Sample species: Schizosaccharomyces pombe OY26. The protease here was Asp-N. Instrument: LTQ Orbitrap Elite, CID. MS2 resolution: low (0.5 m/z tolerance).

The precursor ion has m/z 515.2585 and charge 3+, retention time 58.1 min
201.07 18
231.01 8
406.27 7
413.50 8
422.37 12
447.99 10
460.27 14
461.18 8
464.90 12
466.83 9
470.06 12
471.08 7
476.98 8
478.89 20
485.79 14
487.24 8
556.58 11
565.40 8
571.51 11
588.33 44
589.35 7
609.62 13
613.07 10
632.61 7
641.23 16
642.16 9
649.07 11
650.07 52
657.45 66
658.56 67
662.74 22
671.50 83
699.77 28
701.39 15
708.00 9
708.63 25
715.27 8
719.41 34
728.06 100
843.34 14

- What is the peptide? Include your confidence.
  DDGKSPDQIQKELA [firm]

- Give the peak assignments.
  728.06 b13++; 671.50 b12++; 657.45 y12++; 588.33 y5; 478.89 b9++; 701.39 y6; 843.34 b8; 485.79 b13+++; 460.27 y4; 422.37 b8++; 447.99 b12+++; 715.27 b7; 476.98 y13+++; 231.01 b2; 406.27 y7-H2O++; 589.35 y5 iso1

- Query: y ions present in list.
  y4, y5, y6, y12 and y13.

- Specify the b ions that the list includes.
  b2, b7, b8, b9, b12 and b13.

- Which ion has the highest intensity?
  It is b13++ at m/z 728.06: the first 13 residues (DDGKSPDQIQKEL), charge 2+.

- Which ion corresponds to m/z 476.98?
  mz=476.98; ion=y13+++; description=the last 13 residues (DGKSPDQIQKELA), charge 3+